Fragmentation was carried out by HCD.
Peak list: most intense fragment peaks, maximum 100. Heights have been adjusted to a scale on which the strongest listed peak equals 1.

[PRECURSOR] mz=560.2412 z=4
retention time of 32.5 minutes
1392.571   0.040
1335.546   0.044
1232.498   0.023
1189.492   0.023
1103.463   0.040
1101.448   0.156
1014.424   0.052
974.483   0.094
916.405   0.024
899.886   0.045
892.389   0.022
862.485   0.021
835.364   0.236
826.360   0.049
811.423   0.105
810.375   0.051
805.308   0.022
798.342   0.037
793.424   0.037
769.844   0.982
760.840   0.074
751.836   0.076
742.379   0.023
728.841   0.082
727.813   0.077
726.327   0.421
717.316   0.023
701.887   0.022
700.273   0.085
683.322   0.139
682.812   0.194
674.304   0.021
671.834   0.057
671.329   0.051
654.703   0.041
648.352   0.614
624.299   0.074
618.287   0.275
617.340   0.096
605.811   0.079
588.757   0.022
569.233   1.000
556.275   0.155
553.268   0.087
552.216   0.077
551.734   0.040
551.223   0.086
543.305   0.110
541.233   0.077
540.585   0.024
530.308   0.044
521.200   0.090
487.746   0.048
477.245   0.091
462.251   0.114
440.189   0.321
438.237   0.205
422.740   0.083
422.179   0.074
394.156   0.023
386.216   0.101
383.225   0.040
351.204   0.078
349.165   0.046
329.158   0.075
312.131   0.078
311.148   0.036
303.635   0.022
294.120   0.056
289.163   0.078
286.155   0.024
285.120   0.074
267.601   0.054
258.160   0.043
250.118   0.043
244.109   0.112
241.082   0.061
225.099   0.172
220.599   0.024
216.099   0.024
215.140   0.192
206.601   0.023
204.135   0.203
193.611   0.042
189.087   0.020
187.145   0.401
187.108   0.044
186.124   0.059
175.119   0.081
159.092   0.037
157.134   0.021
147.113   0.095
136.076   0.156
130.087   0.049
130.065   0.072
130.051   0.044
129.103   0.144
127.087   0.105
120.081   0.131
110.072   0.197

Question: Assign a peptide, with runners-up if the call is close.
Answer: HSSQEMSSEYREYADSFGK (0.99)

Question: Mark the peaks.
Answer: b(5) 569.233; y(13) 2+ 769.844; y(12) 2+ 726.327; b(4) 440.189; y(10) 2+ 618.287; y(14) 2+ 835.364; y(4) 438.237; y(2) 204.135; imm(H) 110.072; y(11) 2+ 682.812; b(2) 225.099; imm(Y) 136.076; y(1)-H2O 129.103; imm(F) 120.081; y(1) 147.113; y(5) 553.268; b(5)-H2O 551.223; b(6) 700.273; y(3) 351.204; b(3) 312.131; y(6) 624.299; b(4)-H2O 422.179; y(13)-H2O 2+ 760.840; b(5) 2+ 285.120; y(2)-H2O 186.124; b(3)-H2O 294.120; y(14)-H2O 2+ 826.360; y(1)-NH3 130.087; y(15) 2+ 899.886; y(2)-NH3 187.108; b(4) 2+ 220.599; internal SQ 216.099; y(8) 916.405; y(12)-H2O 2+ 717.316; b(7) 2+ 394.156; y(11)-NH3 2+ 674.304